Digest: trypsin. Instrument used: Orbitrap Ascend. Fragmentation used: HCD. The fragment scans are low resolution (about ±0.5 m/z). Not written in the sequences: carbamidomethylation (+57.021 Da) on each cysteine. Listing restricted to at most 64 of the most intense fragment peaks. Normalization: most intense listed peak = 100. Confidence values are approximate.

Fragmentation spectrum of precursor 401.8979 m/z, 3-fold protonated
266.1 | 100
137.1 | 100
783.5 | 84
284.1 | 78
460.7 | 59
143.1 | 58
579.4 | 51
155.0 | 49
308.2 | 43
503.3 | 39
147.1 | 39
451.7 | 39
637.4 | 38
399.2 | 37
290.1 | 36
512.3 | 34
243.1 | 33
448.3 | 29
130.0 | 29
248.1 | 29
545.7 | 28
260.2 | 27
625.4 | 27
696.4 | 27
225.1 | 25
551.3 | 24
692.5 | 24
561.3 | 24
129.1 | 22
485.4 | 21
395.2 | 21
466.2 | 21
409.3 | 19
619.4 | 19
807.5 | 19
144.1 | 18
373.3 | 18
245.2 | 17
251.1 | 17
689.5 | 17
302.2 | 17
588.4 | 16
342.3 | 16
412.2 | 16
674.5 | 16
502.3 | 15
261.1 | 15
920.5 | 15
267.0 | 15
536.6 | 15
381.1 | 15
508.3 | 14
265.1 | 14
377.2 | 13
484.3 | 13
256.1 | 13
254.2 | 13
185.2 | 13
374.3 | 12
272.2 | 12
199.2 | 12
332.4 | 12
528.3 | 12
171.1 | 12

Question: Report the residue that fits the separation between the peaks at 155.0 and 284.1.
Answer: The separation is 129.1, consistent with glutamate (E) at residue mass 129.0.

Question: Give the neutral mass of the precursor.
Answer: In daltons, 1202.672, from (m/z − 1.00728) × 3.

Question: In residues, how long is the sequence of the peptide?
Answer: 11 residues long.

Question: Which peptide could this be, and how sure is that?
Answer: LGIHSALLDEK(+8.01) (secure)

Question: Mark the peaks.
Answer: y1 = 155.0; y2 = 284.1; y3 = 399.2; y4 = 512.3; y5 = 625.4; y6 = 696.4; y7 = 783.5; b2 = 171.1; b5 = 508.3; b6 = 579.4; b6²⁺ = 290.1; b7 = 692.5; y1-H2O = 137.1; b6-H2O = 561.3; a2 = 143.1; y2-H2O or b3-H2O = 266.1; b9-H2O²⁺ or y8-H2O²⁺ = 451.7; y8²⁺ or b9²⁺ = 460.7; y8 or b9 = 920.5

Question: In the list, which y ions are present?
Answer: y1, y2, y3, y4, y5, y6 and y7.

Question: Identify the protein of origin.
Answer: Glutaredoxin-related protein 5, mitochondrial (GLRX5, Q86SX6), residues 141 to 151.